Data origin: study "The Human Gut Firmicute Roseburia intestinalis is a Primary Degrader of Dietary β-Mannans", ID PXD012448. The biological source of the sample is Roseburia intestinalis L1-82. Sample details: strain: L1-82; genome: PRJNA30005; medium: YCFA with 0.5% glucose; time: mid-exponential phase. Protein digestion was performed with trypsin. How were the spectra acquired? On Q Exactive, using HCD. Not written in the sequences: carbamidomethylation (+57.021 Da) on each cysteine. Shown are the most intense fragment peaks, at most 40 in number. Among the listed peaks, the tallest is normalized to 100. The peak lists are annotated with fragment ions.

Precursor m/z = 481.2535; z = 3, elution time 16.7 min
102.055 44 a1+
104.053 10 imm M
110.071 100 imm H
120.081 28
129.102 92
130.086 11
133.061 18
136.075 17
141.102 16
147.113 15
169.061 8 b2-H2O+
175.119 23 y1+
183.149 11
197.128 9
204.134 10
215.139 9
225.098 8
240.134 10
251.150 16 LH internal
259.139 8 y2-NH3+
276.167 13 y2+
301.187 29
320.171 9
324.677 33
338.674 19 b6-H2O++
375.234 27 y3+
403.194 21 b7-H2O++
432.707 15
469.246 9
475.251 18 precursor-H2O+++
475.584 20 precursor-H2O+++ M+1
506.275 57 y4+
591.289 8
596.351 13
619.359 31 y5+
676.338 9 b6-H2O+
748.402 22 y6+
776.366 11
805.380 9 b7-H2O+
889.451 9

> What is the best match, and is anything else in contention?
EGEKLHEIMVTR (prob. 0.99)

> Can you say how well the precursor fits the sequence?
Calculated m/z: 481.2538; error: -0.6 ppm.

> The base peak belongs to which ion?
At m/z 110.071 the ion is imm H, which denotes the immonium ion of histidine.

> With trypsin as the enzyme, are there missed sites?
Cleavage did not occur after K4; the total is 1.